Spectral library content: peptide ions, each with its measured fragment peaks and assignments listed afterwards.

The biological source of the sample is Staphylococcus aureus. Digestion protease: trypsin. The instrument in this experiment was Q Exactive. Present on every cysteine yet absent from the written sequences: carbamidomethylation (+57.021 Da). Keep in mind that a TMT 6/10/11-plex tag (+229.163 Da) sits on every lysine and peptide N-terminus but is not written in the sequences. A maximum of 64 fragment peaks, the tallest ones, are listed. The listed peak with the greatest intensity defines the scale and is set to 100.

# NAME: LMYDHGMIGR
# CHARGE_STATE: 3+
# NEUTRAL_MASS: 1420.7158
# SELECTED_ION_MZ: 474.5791
|m/z|INTENSITY|ion|
|:---|:---|:---|
|100.051|2||
|104.053|4|imm M|
|110.071|100|imm H|
|112.087|4|imm R-NH3|
|113.071|2||
|115.087|2||
|116.071|3||
|136.076|16|imm Y|
|158.092|7|y1-NH3|
|161.074|2|int GM-CO|
|167.093|1|int HG-CO|
|172.108|2||
|175.119|12|y1|
|189.069|4|int GM|
|195.088|4|int HG|
|207.088|1||
|215.114|8|y2-NH3|
|217.137|4|int MI-CO|
|225.098|3|int DH-CO|
|230.170|12|intact tag|
|232.140|6|y2|
|236.066|2||
|245.132|1|int MI|
|253.093|3|int DH|
|267.116|1||
|279.097|2|int YD|
|302.153|2|int GMI|
|308.117|1||
|310.114|1|int DHG|
|315.259|6|a1|
|326.128|2|int HGM|
|328.198|6|y3-NH3|
|343.254|21|b1|
|345.224|10|y3|
|376.275|1||
|446.299|3|a2|
|476.265|13|y4|
|533.286|62|y5|
|543.270|1||
|609.363|4|a3|
|637.357|10|b3|
|654.384|3||
|670.344|21|y6|
|680.399|4||
|732.323|1||
|750.335|2||
|751.381|2||
|752.384|56|b4|
|767.361|1|y7-H2O|
|785.371|4|y7|
|843.437|9||
|861.448|4|a5|
|871.433|5|b5-H2O|
|889.443|10|b5|
|917.468|1||
|928.454|2|b6-H2O|
|946.465|10|b6|
|947.582|25||
|947.634|1||
|948.435|3|y8|
|1031.509|2||
|1061.465|1|y9-H2O|
|1079.476|2|y9|
|1403.712|3||
Estimated confidence: 99%

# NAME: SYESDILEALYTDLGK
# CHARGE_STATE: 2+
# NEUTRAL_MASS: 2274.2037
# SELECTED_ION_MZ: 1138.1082
|m/z|INTENSITY|ion|
|:---|:---|:---|
|132.142|5||
|155.070|9||
|173.149|10||
|221.095|8||
|227.102|5||
|229.589|6||
|229.599|5||
|230.170|100|intact tag|
|239.106|6||
|248.180|9||
|273.213|6||
|301.207|10||
|308.225|7||
|317.202|18|b1|
|343.254|7||
|376.275|35|y1|
|388.239|13||
|433.296|36|y2|
|452.269|7|a2|
|480.266|6|b2|
|487.308|18||
|501.323|18||
|546.380|42|y3|
|581.312|5|a3|
|600.339|12||
|609.308|14|b3|
|614.408|12||
|618.349|12||
|661.408|9|y4|
|684.423|7||
|743.449|20||
|754.367|7||
|762.460|9|y5|
|768.480|8||
|796.477|6||
|811.366|55|b5|
|814.487|18||
|860.473|8||
|910.517|7||
|913.556|13||
|924.452|18|b6|
|925.523|10|y6|
|984.592|9||
|1023.601|7||
|1037.536|9|b7|
|1039.605|10||
|1109.635|6|y8|
|1113.638|5||
|1130.105|22||
|1164.585|5||
|1166.578|14|b8|
|1237.615|10|b9|
|1239.654|5||
|1240.685|5||
|1350.690|6|b10|
|1351.703|13||
|1352.766|9||
|1364.662|10||
|1465.850|9||
|1663.817|5||
|1667.916|7||
|1730.834|5||
|2120.082|13||
|2123.097|9||
Estimated confidence: 99%

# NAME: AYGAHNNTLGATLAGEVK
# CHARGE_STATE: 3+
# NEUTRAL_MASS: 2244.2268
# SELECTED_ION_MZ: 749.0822
|m/z|INTENSITY|ion|
|:---|:---|:---|
|110.071|25|imm H|
|175.118|4||
|187.144|4||
|230.170|26|intact tag|
|248.180|5||
|301.207|5|b1|
|312.130|4||
|358.228|3||
|376.275|35|y1|
|457.179|4||
|464.270|4|b2|
|473.328|10||
|475.344|26|y2|
|511.753|5||
|521.293|8|b3|
|563.302|4||
|564.335|7|a4|
|592.329|39|b4|
|604.386|9|y3|
|630.338|6||
|659.336|7||
|661.407|50|y4|
|686.400|3||
|700.858|4|b12²⁺|
|701.395|12|a5|
|729.387|40|b5|
|732.444|48|y5|
|746.413|5||
|799.486|5||
|815.435|4|a6|
|843.430|36|b6|
|845.529|18|y6|
|912.452|5||
|912.570|4||
|926.448|6||
|929.478|12|a7|
|939.462|4|b7-H2O|
|946.576|16|y7|
|957.473|42|b7|
|1012.515|6||
|1014.492|15||
|1017.613|6|y8|
|1023.485|14||
|1025.516|4||
|1030.526|10|a8|
|1040.510|62|b8-H2O|
|1058.521|32|b8|
|1074.634|19|y9|
|1076.609|5||
|1108.573|3||
|1126.587|8||
|1143.609|6|a9|
|1153.593|10|b9-H2O|
|1171.604|9|b9|
|1187.721|5|y10|
|1210.615|6|b10-H2O|
|1228.625|27|b10|
|1275.707|4||
|1282.641|4|b11-NH3|
|1299.662|11|b11|
|1365.675|7||
|1382.699|19|b12-H2O|
|1433.829|100||
|1497.833|52||
Estimated confidence: 99%

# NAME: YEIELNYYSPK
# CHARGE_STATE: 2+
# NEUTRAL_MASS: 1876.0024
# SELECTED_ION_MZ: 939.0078
|m/z|INTENSITY|ion|
|:---|:---|:---|
|136.076|9|imm Y|
|173.149|3||
|175.156|2||
|186.153|2||
|188.159|4||
|228.134|2|int LN|
|229.166|2||
|230.170|61|intact tag|
|243.134|2|int EI|
|278.113|1|int NY|
|313.243|1||
|315.202|2||
|318.212|2||
|330.270|1||
|357.177|1|int ELN|
|365.238|11|a1|
|376.275|20|y1|
|386.260|1||
|393.233|20|b1|
|472.325|3||
|473.328|100|y2|
|494.281|12|a2|
|521.270|1||
|522.276|56|b2|
|542.349|4|y3-H2O|
|560.360|38|y3|
|607.364|8|a3|
|635.360|24|b3|
|705.411|1|y4-H2O|
|723.423|20|y4|
|736.407|9|a4|
|763.401|1||
|764.401|59|b4|
|849.490|5|a5|
|877.485|26|b5|
|886.486|14|y5|
|894.513|2||
|924.003|1||
|946.508|1||
|963.534|5|a6|
|983.506|2|y6-NH3|
|991.528|40|b6|
|1000.530|15|y6|
|1011.497|2||
|1110.603|1||
|1113.613|10|y7|
|1126.597|8|a7|
|1154.592|26|b7|
|1224.647|2|y8-H2O|
|1242.656|9|y8|
|1272.633|1||
|1289.660|4|a8|
|1300.627|1|b8-NH3|
|1317.654|15|b8|
|1355.739|6|y9|
|1376.694|3|a9|
|1385.829|1||
|1386.675|4|b9-H2O|
|1404.686|13|b9|
|1484.782|4|y10|
|1647.847|3||
|1701.865|2||
|1718.882|6||
|1858.997|5||
Estimated confidence: 99%

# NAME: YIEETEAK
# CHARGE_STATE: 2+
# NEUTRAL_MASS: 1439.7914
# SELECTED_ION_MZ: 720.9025
|m/z|INTENSITY|ion|
|:---|:---|:---|
|100.100|2||
|132.141|4||
|155.125|2||
|173.149|6||
|175.156|3||
|176.159|7||
|186.152|4||
|188.159|7||
|221.095|13||
|228.174|4||
|230.170|100|intact tag|
|237.198|3||
|243.133|2|int IE|
|248.180|1||
|313.242|1||
|342.128|1||
|365.238|23|a1|
|376.275|27|y1|
|379.253|8||
|381.258|5||
|393.232|56|b1|
|447.312|32|y2|
|478.321|9|a2|
|506.316|21|b2|
|528.268|3||
|542.283|13||
|558.343|2|y3-H2O|
|570.315|6||
|572.321|7||
|574.328|4||
|576.354|11|y3|
|599.341|2||
|601.346|2||
|607.364|4|a3|
|613.406|4||
|635.359|20|b3|
|677.401|18|y4|
|736.406|4|a4|
|764.400|14|b4|
|788.434|2|y5-H2O|
|806.443|12|y5|
|821.417|1||
|837.451|2|a5|
|847.437|1|b5-H2O|
|865.448|7|b5|
|891.452|1||
|917.474|3|y6-H2O|
|935.487|14|y6|
|966.496|2|a6|
|976.478|2|b6-H2O|
|994.490|10|b6|
|1048.571|10|y7|
|1065.529|5|b7|
|1083.544|2||
|1211.635|3||
|1212.636|13||
|1265.659|3||
|1266.657|6||
|1282.670|3||
|1283.673|26||
|1377.796|2||
|1395.793|1||
|1397.771|6||
|1423.790|12||
Estimated confidence: 99%